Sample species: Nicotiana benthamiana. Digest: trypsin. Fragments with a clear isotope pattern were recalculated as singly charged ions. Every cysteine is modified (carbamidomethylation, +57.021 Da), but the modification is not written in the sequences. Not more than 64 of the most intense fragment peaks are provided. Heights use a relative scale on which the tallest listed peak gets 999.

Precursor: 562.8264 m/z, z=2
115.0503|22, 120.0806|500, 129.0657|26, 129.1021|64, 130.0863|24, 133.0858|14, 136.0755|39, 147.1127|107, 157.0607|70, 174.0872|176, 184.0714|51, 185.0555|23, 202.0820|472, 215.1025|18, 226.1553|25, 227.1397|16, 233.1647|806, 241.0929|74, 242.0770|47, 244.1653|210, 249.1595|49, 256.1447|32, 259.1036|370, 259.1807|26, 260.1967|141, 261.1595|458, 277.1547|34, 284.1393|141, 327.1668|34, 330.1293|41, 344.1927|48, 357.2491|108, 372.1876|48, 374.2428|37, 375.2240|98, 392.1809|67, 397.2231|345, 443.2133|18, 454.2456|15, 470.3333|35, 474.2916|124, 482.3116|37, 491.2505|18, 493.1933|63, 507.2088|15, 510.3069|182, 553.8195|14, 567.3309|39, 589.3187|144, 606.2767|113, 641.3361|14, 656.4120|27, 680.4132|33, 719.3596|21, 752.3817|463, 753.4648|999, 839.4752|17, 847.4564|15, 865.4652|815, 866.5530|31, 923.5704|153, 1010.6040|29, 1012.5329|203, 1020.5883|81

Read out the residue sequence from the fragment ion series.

Neutral mass 1123.638 Da (precursor m/z 562.8264, 2+).

y series from the C-terminal end, starting value H2O + H+ (19.018):
y1 147.1127: +128.0949 = K
y2 244.1653: +97.0526 = P
y3 357.2491: +113.0838 = L/I
y4 470.3333: +113.0842 = L/I
y5 656.4120: +186.0787 = W
y6 753.4648: +97.0528 = P
y7 866.5530: +113.0882 = L/I
y8 923.5704: +57.0174 = G
y9 1010.6040: +87.0336 = S
Between the last y ion and the whole peptide (MH+): 114.04 = N

b series, reading in from the N-terminus, initial value a proton (1.007):
b2 202.0820: +201.0747 = a gap that could be N + S
b3 259.1036: +57.0216 = G
b4 372.1876: +113.0840 = L/I

Matched peptide: NSGLPWILPK. Calculated mass: 1123.639 Da. The ladders do not distinguish L from I.

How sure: 0.99
Annotated peaks:
129.1021 y1-H2O
130.0863 y1-NH3
147.1127 y1
174.0872 a2
184.0714 b2-H2O
185.0555 b2-NH3
202.0820 b2
226.1553 y2-H2O
227.1397 y2-NH3
241.0929 b3-H2O
242.0770 b3-NH3
244.1653 y2
259.1036 b3
344.1927 a4
357.2491 y3
372.1876 b4
397.2231 internal LPW
454.2456 internal GLPW
470.3333 y4
510.3069 internal LPWI
553.8195 prec-H2O²⁺
656.4120 y5
753.4648 y6
866.5530 y7
923.5704 y8
1010.6040 y9